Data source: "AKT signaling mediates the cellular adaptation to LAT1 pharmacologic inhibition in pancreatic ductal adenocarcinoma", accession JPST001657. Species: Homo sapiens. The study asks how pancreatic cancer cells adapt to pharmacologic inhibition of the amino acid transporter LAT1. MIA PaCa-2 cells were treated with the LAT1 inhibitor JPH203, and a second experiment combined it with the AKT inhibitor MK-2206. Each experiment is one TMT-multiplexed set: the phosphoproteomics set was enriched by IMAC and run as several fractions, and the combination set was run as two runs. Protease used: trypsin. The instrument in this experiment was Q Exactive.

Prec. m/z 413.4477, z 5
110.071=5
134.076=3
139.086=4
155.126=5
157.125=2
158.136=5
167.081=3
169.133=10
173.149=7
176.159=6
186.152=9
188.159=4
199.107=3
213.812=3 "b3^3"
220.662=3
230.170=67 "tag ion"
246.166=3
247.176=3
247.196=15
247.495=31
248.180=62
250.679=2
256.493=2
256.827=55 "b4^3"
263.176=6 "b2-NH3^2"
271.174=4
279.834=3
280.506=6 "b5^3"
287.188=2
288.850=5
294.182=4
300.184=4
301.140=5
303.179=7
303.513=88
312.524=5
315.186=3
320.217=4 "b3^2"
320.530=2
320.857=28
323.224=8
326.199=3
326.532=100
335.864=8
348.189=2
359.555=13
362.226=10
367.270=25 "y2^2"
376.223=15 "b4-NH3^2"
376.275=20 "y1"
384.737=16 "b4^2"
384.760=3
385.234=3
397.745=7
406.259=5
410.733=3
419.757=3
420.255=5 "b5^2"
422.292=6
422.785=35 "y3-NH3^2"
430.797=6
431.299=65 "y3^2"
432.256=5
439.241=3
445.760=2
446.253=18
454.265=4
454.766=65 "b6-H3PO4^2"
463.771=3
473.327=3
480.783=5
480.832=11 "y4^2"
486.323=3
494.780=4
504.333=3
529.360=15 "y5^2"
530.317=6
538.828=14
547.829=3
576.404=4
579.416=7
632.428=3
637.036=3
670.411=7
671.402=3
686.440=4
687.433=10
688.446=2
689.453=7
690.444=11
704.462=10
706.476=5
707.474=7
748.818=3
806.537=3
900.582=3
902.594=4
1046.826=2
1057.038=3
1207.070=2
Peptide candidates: {"(tmt)-RRPEAS(ph)PVQK(tmt)K(tmt)": 0.99}
Mass error: +0.0 ppm; Matched intensity: 37%; Species: Homo sapiens; Precursor neutral mass: 2062.202 Da; Stretches of unproven order: R1-P3